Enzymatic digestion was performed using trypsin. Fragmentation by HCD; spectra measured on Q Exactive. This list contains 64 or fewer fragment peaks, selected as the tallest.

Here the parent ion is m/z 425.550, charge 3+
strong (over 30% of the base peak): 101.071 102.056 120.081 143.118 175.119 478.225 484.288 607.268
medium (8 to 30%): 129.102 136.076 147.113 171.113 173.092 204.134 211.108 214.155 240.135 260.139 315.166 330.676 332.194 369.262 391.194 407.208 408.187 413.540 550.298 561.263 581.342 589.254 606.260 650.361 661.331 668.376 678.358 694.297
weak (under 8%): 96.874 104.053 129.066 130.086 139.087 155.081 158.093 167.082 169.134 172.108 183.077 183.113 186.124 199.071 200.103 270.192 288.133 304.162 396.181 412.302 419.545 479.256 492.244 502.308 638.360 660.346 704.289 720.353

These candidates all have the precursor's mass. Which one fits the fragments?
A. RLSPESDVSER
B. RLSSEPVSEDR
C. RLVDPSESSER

Option C. The counts of b and y ions that match are 4 for A, 2 for B and 12 for C.

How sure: very high
Peak identities:
102.056	imm. E
158.093	y_1-NH3
175.119	y_1
270.192	b_2
304.162	y_2
369.262	b_3
391.194	y_3
396.181	y_7++
419.545	p-H2O+++
478.225	y_4
484.288	b_4
581.342	b_5
589.254	y_5-H2O
607.268	y_5
650.361	b_6-H2O
668.376	b_6
694.297	y_6